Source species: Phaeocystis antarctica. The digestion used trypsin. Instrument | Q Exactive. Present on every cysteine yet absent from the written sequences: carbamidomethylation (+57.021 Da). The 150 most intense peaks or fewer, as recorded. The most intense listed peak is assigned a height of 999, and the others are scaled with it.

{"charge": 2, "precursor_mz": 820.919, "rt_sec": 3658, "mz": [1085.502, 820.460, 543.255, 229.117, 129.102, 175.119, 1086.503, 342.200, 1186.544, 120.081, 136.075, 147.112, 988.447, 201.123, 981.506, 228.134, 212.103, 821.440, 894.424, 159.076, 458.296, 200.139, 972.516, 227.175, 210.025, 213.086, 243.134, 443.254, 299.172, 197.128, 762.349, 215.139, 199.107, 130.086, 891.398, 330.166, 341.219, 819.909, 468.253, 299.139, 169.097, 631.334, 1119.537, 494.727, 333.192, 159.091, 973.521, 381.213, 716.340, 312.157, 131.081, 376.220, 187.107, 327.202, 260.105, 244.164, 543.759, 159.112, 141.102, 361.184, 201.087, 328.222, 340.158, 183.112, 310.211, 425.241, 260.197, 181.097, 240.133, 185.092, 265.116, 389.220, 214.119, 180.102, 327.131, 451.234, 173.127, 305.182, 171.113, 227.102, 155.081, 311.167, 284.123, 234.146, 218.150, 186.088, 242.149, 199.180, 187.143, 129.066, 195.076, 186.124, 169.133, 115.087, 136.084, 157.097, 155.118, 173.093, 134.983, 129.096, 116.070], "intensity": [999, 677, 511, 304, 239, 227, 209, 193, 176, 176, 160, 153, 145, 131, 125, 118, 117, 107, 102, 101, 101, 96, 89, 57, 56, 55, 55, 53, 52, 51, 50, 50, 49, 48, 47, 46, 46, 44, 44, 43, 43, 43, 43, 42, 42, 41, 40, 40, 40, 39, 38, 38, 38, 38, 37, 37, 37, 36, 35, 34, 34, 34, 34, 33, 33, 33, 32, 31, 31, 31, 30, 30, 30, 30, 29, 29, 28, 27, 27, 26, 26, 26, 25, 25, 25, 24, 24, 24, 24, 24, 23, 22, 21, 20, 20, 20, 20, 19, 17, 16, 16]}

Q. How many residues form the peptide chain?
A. 15 residues long.

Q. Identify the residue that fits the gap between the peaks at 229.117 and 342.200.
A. The gap comes to 113.083. The residue that fits is leucine or isoleucine (L/I), residue mass 113.084.

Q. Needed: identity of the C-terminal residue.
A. R, that is, arginine.

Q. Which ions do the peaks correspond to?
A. 175.119 (y1 +R), 361.184 (y3 +GE), 762.349 (y7), 891.398 (y8 +E), 988.447 (y9 +P), 494.727 (y9^2), 1085.502 (y10 +P), 543.255 (y10^2), 1186.544 (y11 +T), 229.117 (b2 +VE), 342.200 (b3 +L), 201.123 (a2), 171.113 (internal IG), 181.097 (internal TP-18), 187.143 (internal LT-28), 197.128 (internal LT-18), 199.107 (internal TP), 199.180 (internal LL-28), 215.139 (internal LT), 227.102 (internal PE), 227.175 (internal LL), 242.149 (internal AIG), 243.134 (internal EL), 284.123 (internal PEG), 310.211 (internal LLT-18), 328.222 (internal LLT), 543.759 (y10^2 13C), 1086.503 (y10 13C)

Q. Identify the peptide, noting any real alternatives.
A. VELLTPPEGCAIGER (prob. 99%)
Likely co-fragmented peptide: KGPNAPDVDM[+15.9949]SVLM[+15.9949]GANVANEVAK (3+), giving 147.112 (y1), 186.124 (b2), 218.150 (y2), 468.253 (b5), 631.334 (y6), 894.424 (b9), 1119.537 (y11)